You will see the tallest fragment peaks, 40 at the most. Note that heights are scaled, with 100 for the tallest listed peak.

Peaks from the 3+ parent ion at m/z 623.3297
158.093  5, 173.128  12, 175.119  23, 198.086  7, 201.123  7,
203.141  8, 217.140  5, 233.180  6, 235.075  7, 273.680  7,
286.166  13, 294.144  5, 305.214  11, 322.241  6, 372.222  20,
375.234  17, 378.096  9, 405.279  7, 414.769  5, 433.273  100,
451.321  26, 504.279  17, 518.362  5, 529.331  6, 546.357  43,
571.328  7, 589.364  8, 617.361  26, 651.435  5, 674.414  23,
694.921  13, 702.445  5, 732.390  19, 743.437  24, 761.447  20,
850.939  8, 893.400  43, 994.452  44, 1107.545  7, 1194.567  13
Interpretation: none found
Observed mass: 1866.967 Da

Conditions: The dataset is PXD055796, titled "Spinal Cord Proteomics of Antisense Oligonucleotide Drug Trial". Sample species: Homo sapiens. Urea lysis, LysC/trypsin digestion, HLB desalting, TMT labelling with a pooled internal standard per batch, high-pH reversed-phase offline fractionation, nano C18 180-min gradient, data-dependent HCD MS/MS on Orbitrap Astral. Recorded for this sample: run type: fraction series; material: spinal cord tissue; extract: high-pH reversed-phase peptide fraction; fraction: 62. Cleaved with trypsin. Spectra from Orbitrap Astral, fragmentation method HCD.